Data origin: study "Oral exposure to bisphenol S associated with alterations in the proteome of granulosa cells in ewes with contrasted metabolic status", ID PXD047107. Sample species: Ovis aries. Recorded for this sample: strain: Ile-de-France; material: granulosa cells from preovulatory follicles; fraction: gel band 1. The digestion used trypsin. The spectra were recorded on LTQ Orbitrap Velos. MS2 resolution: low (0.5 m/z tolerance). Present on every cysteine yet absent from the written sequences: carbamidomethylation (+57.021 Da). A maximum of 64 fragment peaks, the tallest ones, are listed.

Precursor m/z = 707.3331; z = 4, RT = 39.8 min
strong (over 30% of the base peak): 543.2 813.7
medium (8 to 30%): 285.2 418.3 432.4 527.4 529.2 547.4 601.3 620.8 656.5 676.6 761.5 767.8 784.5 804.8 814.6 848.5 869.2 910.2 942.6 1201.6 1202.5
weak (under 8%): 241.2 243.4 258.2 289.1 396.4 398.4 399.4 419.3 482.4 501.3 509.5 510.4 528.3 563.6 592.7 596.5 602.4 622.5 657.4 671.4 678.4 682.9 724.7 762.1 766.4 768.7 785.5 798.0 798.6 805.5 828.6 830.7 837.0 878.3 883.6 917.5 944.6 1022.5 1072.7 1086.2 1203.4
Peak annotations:
mz,ion
285.2,b3
398.4,b4
432.4,y4
527.4,b5
547.4,y5
563.6,y10^2
656.5,b6
766.4,b7-H2O
767.8,y19^3
784.5,b7
785.5,b7 13C
813.7,y14^2
848.5,y21^3
869.2,y15-H2O^2
878.3,y15^2
910.2,y23^3
944.6,b8
1072.7,b9
1086.2,y18^2
1201.6,b10
1202.5,b10 13C
Peptide matches: {"VGQLEEQCQEPCQDTVKIHDVTGR": "99%"}
Elemental formula: C115H188N36O43S2
Precursor error: -1.4 ppm
Precursor neutral mass: 2825.303 Da
Residues the ladder does not order: G2-Q3, P11-D14, T15-H19, V21-R24